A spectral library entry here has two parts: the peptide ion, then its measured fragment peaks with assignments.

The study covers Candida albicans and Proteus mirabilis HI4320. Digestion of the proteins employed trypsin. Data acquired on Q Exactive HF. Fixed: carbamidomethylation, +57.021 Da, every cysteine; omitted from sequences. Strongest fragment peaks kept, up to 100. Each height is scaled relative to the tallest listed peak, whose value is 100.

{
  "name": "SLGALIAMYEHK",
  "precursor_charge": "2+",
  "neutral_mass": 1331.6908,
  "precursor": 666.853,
  "peaks": [[173.128, 100, "a(2)"], [662.362, 82], [258.108, 71], [120.081, 68], [848.462, 65], [258.144, 59, "b(3)"], [301.130, 50], [129.066, 48], [136.076, 47, "immonium Y"], [961.545, 40], [201.123, 39, "b(2)"], [284.172, 38, "y(2)"], [778.355, 31, "y(6)"], [1031.591, 27], [329.181, 26, "b(4)"], [240.134, 26, "b(3)-H2O"], [175.119, 24], [242.149, 23, "int. LGA"], [176.107, 22], [266.159, 22, "y(2)-H2O"], [284.103, 22], [371.194, 20], [166.061, 20], [197.129, 20], [891.450, 18], [273.134, 18], [129.102, 17, "y(1)-H2O"], [215.139, 16], [343.197, 16], [884.513, 16], [147.113, 15, "y(1)"], [285.134, 14], [311.170, 14, "b(4)-H2O"], [395.203, 13, "y(3)-H2O"], [413.214, 13, "y(3)"], [228.113, 13], [409.171, 13], [199.180, 12], [442.269, 12, "b(5)"], [331.198, 11], [707.317, 11, "y(5)"], [779.348, 11], [645.334, 11], [301.187, 11, "a(4)"], [448.198, 11], [169.097, 11], [265.117, 11], [221.128, 10], [257.139, 10], [425.248, 10], [761.430, 10], [293.113, 10], [576.279, 10, "y(4)"], [359.207, 10], [130.086, 9, "y(1)-NH3"], [171.112, 9], [1004.518, 9, "y(8)"], [239.114, 9], [227.174, 9], [426.198, 9], [249.122, 8], [169.132, 8], [267.108, 8], [156.076, 8], [430.171, 8, "int. YEH"], [230.114, 8], [387.198, 7], [632.255, 7], [326.171, 7], [310.150, 7], [325.186, 7], [397.245, 7], [128.106, 7], [159.077, 7], [414.272, 7, "a(5)"], [243.133, 7], [221.104, 7], [1132.583, 7, "y(10)"], [234.144, 6], [158.093, 6], [892.440, 6], [259.141, 6], [782.438, 6], [327.239, 6], [141.102, 6], [298.212, 6, "int. ALI"], [231.113, 6], [185.128, 6], [327.129, 6], [650.267, 6], [604.259, 5], [213.122, 5], [312.160, 5], [470.246, 5], [440.213, 5], [183.112, 5, "b(2)-H2O"], [255.146, 5], [313.186, 5], [140.071, 5], [263.138, 5]]
}
Estimated probability: 0.99

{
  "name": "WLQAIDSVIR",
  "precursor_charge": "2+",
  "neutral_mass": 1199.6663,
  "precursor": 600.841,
  "peaks": [[159.091, 100, "immonium W"], [255.149, 74], [474.303, 64, "y(4)"], [773.452, 56, "y(7)"], [272.175, 55, "a(2)"], [901.505, 47, "y(8)"], [175.118, 45, "y(1)"], [136.076, 39], [216.205, 34], [216.183, 31], [200.145, 30], [170.060, 29], [1014.603, 27, "y(9)"], [589.331, 27, "y(5)"], [130.064, 26], [132.080, 21], [702.406, 21, "y(6)"], [313.187, 21, "int. LQA"], [120.081, 19], [147.113, 19], [329.148, 17], [180.368, 17]]
}
Estimated probability: 0.99

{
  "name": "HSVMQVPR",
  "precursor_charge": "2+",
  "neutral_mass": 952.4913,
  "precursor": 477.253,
  "peaks": [[816.440, 100, "y(7)"], [225.098, 56, "b(2)"], [255.145, 50, "y(2)-NH3"], [129.102, 48], [729.409, 41, "y(6)"], [630.340, 34, "y(5)"], [175.119, 33, "y(1)"], [120.081, 30], [826.420, 28], [272.171, 27, "y(2)"], [260.108, 26, "int. MQ"], [136.062, 24], [147.113, 23], [152.081, 22], [152.057, 20], [130.087, 19], [359.175, 18, "int. VMQ"], [276.145, 18], [197.103, 18, "a(2)"], [446.205, 15, "int. SVMQ"], [499.298, 13, "y(4)"], [136.076, 12], [179.093, 12], [207.088, 12, "b(2)-H2O"], [216.525, 11], [180.077, 10], [288.147, 10], [258.146, 9], [318.148, 9, "int. SVM"], [212.139, 9], [158.093, 9, "y(1)-NH3"], [124.040, 8], [324.167, 8, "b(3)"], [140.082, 8], [173.128, 7], [187.108, 7, "int. SV"], [175.089, 7], [141.065, 7], [371.240, 7, "y(3)"], [455.211, 7, "b(4)"], [209.104, 7], [195.088, 6], [328.136, 6], [335.176, 6], [520.156, 6], [694.310, 6], [257.161, 6], [200.139, 5, "int. QV-CO"], [167.093, 5], [156.077, 5], [711.222, 5], [183.113, 5], [234.146, 5], [169.134, 5], [205.064, 5], [138.055, 5], [199.180, 5], [449.127, 5], [493.243, 4], [228.133, 4, "int. QV"], [192.076, 4], [450.818, 4], [278.161, 4], [130.066, 4], [262.643, 4], [129.066, 4], [159.113, 4, "int. SV-CO"], [203.123, 4]]
}
Estimated probability: 0.99

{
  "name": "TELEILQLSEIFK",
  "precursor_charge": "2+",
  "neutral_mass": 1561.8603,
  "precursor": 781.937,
  "peaks": [[231.098, 100, "b(2)"], [203.103, 44, "a(2)"], [243.133, 39, "int. EL"], [294.181, 22, "y(2)"], [215.138, 22, "int. EL-CO"], [344.180, 19, "b(3)"], [623.341, 17, "y(5)"], [242.149, 15, "int. LQ"], [197.129, 14], [140.071, 14], [977.561, 13, "y(8)"], [330.165, 13, "int. LSE"], [473.219, 12, "b(4)"], [189.520, 12], [1001.459, 11], [414.070, 11], [847.458, 10, "y(7)-NH3"], [213.088, 10, "b(2)-H2O"], [355.233, 10, "int. ILQ"], [443.255, 9]]
}
Estimated probability: 0.99